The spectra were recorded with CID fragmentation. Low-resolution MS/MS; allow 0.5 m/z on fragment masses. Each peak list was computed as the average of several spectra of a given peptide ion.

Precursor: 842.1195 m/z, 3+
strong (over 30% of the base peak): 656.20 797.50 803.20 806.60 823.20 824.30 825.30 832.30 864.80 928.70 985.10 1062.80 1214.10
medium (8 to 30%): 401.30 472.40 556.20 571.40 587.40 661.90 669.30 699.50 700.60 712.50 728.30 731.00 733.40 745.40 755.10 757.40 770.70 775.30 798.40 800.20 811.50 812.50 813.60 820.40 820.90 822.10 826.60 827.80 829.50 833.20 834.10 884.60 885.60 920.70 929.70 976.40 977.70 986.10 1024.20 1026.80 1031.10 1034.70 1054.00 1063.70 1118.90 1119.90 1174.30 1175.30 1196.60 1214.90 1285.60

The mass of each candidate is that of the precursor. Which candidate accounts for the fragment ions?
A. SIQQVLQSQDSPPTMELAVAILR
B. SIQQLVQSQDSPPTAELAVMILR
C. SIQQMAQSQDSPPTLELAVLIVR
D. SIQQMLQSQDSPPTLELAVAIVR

Answer A: SIQQVLQSQDSPPTMELAVAILR. The counts of b and y ions that match are 17 for A, 15 for B, 1 for C and 2 for D.

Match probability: 99%
Interpreted peaks: 401.30 y3+, 472.40 y4+, 556.20 b5+, 571.40 y5+, 656.20 y12++ or b12++, 669.30 b6+, 699.50 y13++, 757.40 y14++, 797.50 b7+, 798.40 b7+ M+1, 820.90 b15++ or y15++, 864.80 y16++, 884.60 y8+ or b8+, 928.70 y17++, 977.70 b18++, 985.10 y18++, 1034.70 y19++, 1062.80 b20++